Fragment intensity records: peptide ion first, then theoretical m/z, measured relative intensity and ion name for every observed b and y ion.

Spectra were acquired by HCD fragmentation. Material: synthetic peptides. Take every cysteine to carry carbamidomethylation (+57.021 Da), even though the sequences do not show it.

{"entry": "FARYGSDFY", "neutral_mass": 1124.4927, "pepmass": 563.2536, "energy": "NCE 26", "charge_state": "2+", "mzs": [182.081, 219.113, 329.150, 375.214, 399.182, 472.717, 538.277, 595.299, 682.331, 751.293, 797.358, 907.394, 944.426, 978.432], "intensities": [62, 3, 18, 5, 13, 12, 2, 3, 6, 1, 100, 7, 90, 4], "assignment": ["y1", "b2", "y2", "b3", "b7++", "b8++", "b4", "b5", "b6", "y6", "b7", "y7", "b8", "y8"]}

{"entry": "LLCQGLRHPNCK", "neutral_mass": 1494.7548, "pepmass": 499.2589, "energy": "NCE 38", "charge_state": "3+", "mzs": [147.113, 227.175, 259.623, 307.143, 421.186, 491.256, 518.239, 555.285, 572.286, 635.301, 691.843, 811.399, 981.505, 1109.563], "intensities": [52, 23, 9, 75, 27, 26, 92, 18, 14, 100, 56, 17, 45, 14], "assignment": ["y1", "b2", "y4++", "y2", "y3", "y8++", "y4", "y9++", "b5", "y10++", "y11++", "y6", "y8", "y9"]}

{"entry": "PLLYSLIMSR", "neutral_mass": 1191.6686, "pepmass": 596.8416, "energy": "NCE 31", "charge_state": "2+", "mzs": [175.119, 211.144, 262.151, 324.228, 393.191, 487.292, 506.276, 574.324, 619.360, 687.408, 706.392, 869.455, 982.539, 1095.623], "intensities": [3, 69, 4, 27, 6, 5, 12, 1, 12, 1, 53, 83, 100, 25], "assignment": ["y1", "b2", "y2", "b3", "y3", "b4", "y4", "b5", "y5", "b6", "y6", "y7", "y8", "y9"]}

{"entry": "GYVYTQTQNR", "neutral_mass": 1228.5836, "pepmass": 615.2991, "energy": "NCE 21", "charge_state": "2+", "mzs": [175.119, 221.092, 320.160, 417.220, 455.723, 483.224, 505.257, 518.268, 584.271, 646.327, 747.374, 910.438, 1009.506], "intensities": [7, 46, 74, 8, 25, 14, 41, 30, 13, 27, 59, 100, 12], "assignment": ["y1", "b2", "b3", "y3", "y7++", "b4", "y8++", "y4", "b5", "y5", "y6", "y7", "y8"]}

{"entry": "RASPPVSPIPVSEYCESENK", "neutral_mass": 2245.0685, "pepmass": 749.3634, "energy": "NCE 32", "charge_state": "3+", "mzs": [147.113, 206.619, 228.146, 255.145, 261.156, 304.679, 315.178, 348.195, 390.198, 396.722, 412.230, 453.264, 465.187, 477.230, 501.790, 509.283, 551.324, 573.224, 594.840, 606.273, 608.352, 659.362, 671.285, 695.383, 727.827, 766.304, 792.436, 905.520, 929.367, 1058.410, 1101.641, 1145.442, 1244.510, 1317.716, 1341.563, 1454.647, 1551.700], "intensities": [4, 5, 2, 11, 12, 1, 6, 12, 2, 38, 3, 4, 2, 14, 8, 1, 1, 1, 1, 9, 28, 1, 52, 81, 1, 17, 3, 100, 21, 10, 3, 56, 10, 2, 72, 1, 1], "assignment": ["y1", "b4++", "b2", "b5++", "y2", "b6++", "b3", "b7++", "y3", "b8++", "b4", "b9++", "y7++", "y4", "b10++", "b5", "b11++", "y9++", "b12++", "y5", "b6", "b13++", "y11++", "b7", "y12++", "y6", "b8", "b9", "y7", "y8", "b11", "y9", "y10", "b13", "y11", "y12", "y13"]}

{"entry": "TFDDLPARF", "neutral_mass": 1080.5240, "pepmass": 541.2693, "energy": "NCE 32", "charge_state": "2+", "mzs": [166.086, 245.642, 249.123, 322.187, 364.150, 393.224, 479.177, 490.277, 603.361, 718.388, 833.415, 980.484], "intensities": [5, 1, 17, 2, 6, 3, 9, 68, 46, 30, 100, 6], "assignment": ["y1", "y4++", "b2", "y2", "b3", "y3", "b4", "y4", "y5", "y6", "y7", "y8"]}

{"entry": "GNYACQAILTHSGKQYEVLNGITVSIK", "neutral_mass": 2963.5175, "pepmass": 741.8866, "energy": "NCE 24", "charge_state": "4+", "mzs": [147.113, 172.072, 260.197, 335.135, 347.229, 406.172, 547.345, 696.388, 717.451, 757.762, 800.448, 831.493, 853.792, 868.483, 877.471, 931.825, 937.013, 944.578, 961.447, 987.536, 1010.981, 1043.646, 1044.078], "intensities": [14, 48, 7, 46, 11, 10, 30, 7, 41, 7, 9, 48, 100, 7, 69, 37, 8, 27, 15, 8, 10, 11, 16], "assignment": ["y1", "b2", "y2", "b3", "y3", "b4", "y5", "y19+++", "y7", "y21+++", "y22+++", "y8", "y23+++", "y16++", "y24+++", "y25+++", "y17++", "y9", "b17++", "y18++", "b18++", "y10", "y19++"]}

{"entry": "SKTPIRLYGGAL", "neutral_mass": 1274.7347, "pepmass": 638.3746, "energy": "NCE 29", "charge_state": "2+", "mzs": [132.102, 203.139, 216.134, 260.160, 317.182, 414.235, 480.287, 508.798, 527.319, 530.811, 537.309, 572.827, 593.329, 594.859, 683.420, 749.430, 796.504, 862.515, 959.567, 1016.589, 1060.615, 1073.610, 1144.647], "intensities": [9, 6, 72, 1, 40, 1, 6, 1, 1, 4, 3, 15, 1, 2, 2, 4, 2, 2, 100, 6, 50, 4, 5], "assignment": ["y1", "y2", "b2", "y3", "y4", "b4", "y9++", "b9++", "b5", "y10++", "b10++", "b11++", "y6", "y11++", "b6", "y7", "b7", "y8", "y9", "b9", "y10", "b10", "b11"]}

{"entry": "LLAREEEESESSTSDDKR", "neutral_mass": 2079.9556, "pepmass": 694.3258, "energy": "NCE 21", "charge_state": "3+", "mzs": [303.214, 404.693, 448.209, 485.746, 533.268, 556.247, 593.783, 620.300, 637.299, 721.348, 841.441, 889.882, 895.412, 970.484, 1057.516, 1186.559, 1273.591], "intensities": [83, 15, 38, 10, 11, 24, 19, 21, 16, 27, 15, 100, 27, 14, 14, 11, 10], "assignment": ["y2", "y7++", "y8++", "b8++", "y4", "y10++", "b10++", "y5", "b11++", "y6", "b7", "b16++", "y8", "b8", "b9", "b10", "b11"]}

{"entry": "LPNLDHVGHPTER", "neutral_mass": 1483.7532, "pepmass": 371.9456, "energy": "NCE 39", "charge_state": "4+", "mzs": [175.119, 211.144, 251.635, 304.162, 311.495, 320.164, 325.187, 348.675, 398.209, 405.209, 466.738, 502.262, 524.252, 580.794, 637.815, 639.321, 696.342, 795.411, 932.470, 1047.497], "intensities": [69, 2, 30, 13, 1, 6, 6, 3, 5, 47, 10, 100, 3, 1, 1, 12, 57, 22, 6, 4], "assignment": ["y1", "b2", "y4++", "y2", "y8+++", "y5++", "b3", "y6++", "y7++", "y3", "y8++", "y4", "y9++", "y10++", "y11++", "y5", "y6", "y7", "y8", "y9"]}

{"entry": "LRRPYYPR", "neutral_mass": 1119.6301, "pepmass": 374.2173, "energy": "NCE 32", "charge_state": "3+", "mzs": [136.589, 175.119, 213.650, 270.192, 272.172, 343.708, 348.179, 425.240, 426.230, 435.235, 473.767, 598.298, 695.351], "intensities": [6, 100, 27, 10, 88, 20, 8, 36, 35, 53, 5, 31, 45], "assignment": ["y2++", "y1", "b3++", "b2", "y2", "b5++", "y5++", "b6++", "y6++", "y3", "b7++", "y4", "y5"]}

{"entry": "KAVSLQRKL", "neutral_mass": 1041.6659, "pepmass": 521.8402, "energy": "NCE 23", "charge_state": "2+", "mzs": [200.139, 260.197, 299.208, 416.298, 422.274, 456.293, 457.793, 499.324, 544.357, 627.382, 657.441, 744.473, 783.484, 843.541, 914.578], "intensities": [17, 5, 25, 7, 27, 100, 63, 9, 23, 5, 17, 61, 10, 63, 63], "assignment": ["b2", "y2", "b3", "y3", "y7++", "b8++", "y8++", "b5", "y4", "b6", "y5", "y6", "b7", "y7", "y8"]}

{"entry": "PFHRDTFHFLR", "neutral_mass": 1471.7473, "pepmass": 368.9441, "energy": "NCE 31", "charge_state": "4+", "mzs": [175.119, 218.139, 245.128, 286.669, 288.203, 327.161, 360.203, 364.530, 377.685, 410.216, 410.727, 435.271, 451.219, 459.239, 468.240, 519.749, 538.288, 546.291, 572.330, 614.820, 653.315, 719.399, 754.363, 820.446, 901.432, 935.473], "intensities": [28, 6, 3, 41, 39, 5, 4, 2, 8, 42, 6, 100, 4, 65, 2, 1, 4, 9, 32, 14, 1, 3, 4, 2, 4, 1], "assignment": ["y1", "y3++", "b2", "y4++", "y2", "b5++", "y5++", "y8+++", "b6++", "y9+++", "y6++", "y3", "b7++", "y10+++", "y7++", "b8++", "b4", "y8++", "y4", "y9++", "b5", "y5", "b6", "y6", "b7", "y7"]}

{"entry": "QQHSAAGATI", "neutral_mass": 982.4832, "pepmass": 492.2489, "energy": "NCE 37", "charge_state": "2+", "mzs": [132.102, 233.150, 257.124, 276.630, 312.148, 340.659, 376.178, 394.183, 481.215, 552.253, 623.290, 680.311, 751.348, 852.396], "intensities": [84, 100, 12, 4, 6, 7, 23, 32, 13, 26, 22, 44, 40, 5], "assignment": ["y1", "y2", "b2", "b5++", "b6++", "b7++", "b8++", "b3", "b4", "b5", "b6", "b7", "b8", "b9"]}